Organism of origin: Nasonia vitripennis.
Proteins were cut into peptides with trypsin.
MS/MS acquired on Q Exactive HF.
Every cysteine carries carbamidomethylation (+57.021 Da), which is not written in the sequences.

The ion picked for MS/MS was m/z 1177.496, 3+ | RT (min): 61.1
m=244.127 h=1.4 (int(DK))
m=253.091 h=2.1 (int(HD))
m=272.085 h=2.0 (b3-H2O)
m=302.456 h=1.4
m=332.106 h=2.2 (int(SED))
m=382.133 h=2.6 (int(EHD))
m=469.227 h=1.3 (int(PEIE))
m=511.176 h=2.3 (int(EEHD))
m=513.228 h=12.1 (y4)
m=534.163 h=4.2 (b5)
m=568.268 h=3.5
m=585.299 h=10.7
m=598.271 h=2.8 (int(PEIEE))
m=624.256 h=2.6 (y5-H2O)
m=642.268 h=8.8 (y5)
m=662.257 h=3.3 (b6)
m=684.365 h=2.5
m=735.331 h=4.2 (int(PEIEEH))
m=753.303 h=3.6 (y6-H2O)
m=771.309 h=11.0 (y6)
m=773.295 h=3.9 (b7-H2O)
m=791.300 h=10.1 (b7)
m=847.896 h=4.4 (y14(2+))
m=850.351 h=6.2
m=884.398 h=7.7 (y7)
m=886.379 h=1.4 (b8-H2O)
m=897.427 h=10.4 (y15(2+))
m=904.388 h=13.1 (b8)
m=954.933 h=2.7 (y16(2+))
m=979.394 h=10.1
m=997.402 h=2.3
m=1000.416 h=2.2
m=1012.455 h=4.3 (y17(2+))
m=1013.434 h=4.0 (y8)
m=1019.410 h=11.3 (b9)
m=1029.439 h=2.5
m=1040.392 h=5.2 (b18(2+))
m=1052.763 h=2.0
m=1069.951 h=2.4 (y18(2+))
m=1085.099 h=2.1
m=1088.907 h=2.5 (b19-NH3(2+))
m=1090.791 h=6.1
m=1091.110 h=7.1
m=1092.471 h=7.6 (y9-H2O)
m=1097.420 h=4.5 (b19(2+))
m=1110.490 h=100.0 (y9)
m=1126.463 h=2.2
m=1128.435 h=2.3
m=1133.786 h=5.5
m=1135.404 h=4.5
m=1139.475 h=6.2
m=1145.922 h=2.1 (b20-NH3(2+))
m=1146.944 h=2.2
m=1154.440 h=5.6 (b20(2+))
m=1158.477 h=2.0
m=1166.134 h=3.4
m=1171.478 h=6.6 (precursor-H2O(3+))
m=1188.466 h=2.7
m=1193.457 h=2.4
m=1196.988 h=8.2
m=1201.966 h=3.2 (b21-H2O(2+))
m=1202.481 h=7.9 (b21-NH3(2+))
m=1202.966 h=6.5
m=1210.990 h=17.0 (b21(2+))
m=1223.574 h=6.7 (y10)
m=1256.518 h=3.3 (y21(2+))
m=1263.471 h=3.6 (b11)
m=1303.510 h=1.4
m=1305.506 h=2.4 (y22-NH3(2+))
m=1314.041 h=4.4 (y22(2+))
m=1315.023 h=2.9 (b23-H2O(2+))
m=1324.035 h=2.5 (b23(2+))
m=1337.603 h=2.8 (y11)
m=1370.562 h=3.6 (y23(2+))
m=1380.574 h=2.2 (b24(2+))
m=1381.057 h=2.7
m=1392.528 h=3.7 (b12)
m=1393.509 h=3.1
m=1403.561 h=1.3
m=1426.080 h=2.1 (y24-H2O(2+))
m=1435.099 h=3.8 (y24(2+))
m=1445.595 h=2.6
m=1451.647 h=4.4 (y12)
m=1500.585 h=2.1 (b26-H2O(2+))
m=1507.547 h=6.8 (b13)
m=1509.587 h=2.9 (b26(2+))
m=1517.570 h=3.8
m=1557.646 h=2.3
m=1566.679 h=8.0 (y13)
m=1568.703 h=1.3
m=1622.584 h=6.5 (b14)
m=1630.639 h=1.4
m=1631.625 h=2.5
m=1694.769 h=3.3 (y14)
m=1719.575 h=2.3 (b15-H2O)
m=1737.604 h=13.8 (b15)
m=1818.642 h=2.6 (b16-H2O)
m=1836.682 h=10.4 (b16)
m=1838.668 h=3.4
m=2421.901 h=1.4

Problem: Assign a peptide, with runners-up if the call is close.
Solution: DSSEDKEIDDEEDDDVKDNNIPEIEEHDEL (confident, 99%)

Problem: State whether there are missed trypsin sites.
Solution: Cleavage was missed after K6 and K17, for a total of 2.

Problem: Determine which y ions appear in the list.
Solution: y4, y5, y6, y7, y8, y9, y10, y11, y12, y13, y14, y15, y16, y17, y18, y21, y22, y23 and y24.

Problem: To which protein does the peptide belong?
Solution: Calreticulin (A0A7M6UNP1), residues 374 to 403; the same sequence is also encoded elsewhere (other genes: 1).